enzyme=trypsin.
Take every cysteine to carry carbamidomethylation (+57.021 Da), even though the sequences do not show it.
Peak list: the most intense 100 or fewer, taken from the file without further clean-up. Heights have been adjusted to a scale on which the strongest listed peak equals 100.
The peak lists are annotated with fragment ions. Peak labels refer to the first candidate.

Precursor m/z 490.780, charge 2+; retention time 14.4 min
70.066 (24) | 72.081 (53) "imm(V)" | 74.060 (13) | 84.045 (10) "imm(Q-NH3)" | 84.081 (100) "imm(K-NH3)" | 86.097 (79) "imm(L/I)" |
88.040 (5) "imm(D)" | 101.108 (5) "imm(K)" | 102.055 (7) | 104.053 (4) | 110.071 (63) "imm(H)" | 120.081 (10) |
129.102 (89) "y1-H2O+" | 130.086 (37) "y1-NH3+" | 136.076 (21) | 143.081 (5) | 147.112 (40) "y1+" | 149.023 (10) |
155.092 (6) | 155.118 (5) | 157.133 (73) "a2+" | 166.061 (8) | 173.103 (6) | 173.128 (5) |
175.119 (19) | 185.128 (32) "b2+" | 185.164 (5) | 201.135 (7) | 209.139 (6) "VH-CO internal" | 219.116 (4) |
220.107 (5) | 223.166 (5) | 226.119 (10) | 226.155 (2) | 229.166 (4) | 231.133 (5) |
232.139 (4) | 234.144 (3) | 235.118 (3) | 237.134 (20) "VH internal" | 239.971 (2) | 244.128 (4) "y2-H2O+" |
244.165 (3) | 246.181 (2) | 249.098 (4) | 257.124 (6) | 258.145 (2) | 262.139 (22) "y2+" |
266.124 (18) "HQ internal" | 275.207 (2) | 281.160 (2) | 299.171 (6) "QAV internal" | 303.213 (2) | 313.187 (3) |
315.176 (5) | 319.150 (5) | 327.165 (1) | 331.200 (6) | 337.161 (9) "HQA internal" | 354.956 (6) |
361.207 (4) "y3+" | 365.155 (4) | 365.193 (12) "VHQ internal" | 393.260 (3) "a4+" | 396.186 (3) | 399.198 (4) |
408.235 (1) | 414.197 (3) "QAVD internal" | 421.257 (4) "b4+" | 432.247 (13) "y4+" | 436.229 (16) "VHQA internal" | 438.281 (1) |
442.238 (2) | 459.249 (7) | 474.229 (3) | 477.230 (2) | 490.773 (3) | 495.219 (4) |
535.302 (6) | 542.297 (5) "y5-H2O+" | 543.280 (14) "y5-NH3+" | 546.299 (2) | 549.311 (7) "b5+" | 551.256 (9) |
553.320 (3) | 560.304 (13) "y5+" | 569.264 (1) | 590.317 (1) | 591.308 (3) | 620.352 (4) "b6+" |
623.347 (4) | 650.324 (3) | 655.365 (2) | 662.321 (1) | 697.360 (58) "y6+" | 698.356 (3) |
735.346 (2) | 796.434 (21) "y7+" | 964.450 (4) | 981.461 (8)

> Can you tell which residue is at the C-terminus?
It is lysine (K).

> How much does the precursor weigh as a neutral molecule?
Neutral mass = 2 × (m/z − 1.00728) = 979.545 Da.

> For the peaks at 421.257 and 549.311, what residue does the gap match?
Peak-to-peak difference 128.054; matches glutamine (Q), residue mass 128.059.

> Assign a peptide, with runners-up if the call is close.
1) AIVHQAVDK (prob. 99%)

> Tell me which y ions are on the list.
y1, y2, y3, y4, y5, y6 and y7.

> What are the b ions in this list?
b2, b4, b5 and b6.